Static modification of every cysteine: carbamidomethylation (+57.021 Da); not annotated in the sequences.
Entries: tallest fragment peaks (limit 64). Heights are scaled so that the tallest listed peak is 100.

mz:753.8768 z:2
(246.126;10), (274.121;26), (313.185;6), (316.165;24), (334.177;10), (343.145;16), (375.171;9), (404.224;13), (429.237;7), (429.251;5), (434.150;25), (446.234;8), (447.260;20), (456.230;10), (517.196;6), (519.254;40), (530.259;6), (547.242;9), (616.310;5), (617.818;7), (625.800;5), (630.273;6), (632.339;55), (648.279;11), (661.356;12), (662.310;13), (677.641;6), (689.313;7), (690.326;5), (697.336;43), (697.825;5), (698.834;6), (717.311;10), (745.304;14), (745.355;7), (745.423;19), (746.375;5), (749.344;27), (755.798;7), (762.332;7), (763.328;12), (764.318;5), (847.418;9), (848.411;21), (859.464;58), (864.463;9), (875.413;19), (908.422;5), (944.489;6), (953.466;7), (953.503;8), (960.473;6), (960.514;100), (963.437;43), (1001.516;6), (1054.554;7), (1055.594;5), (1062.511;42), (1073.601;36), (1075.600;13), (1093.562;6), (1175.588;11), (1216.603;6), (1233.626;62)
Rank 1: ICCITNIIDQTR (99%)
Elemental formula: C61H107N19O21S2
Precursor mass error: +4.0 ppm
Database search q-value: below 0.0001
Marked peaks: {"a2": 246.126, "b2": 274.121, "CIT internal": 375.171, "y3": 404.224, "b3": 434.150, "y4": 519.254, "b4": 547.242, "b5-H2O": 630.273, "y5": 632.339, "b5": 648.279, "y11++": 697.336, "b6-NH3": 745.304, "prec-NH3++": 745.355, "y6": 745.423, "b6": 762.332, "a7": 847.418, "y7": 859.464, "b7": 875.413, "y8": 960.514, "y9-H2O": 1055.594, "y9": 1073.601, "y10-NH3": 1216.603, "y10": 1233.626}

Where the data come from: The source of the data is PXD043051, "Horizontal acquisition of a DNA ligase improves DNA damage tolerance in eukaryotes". Sample species: Adineta vaga. Proteins were subjected to digestion with trypsin. Acquisition instrument: timsTOF Pro.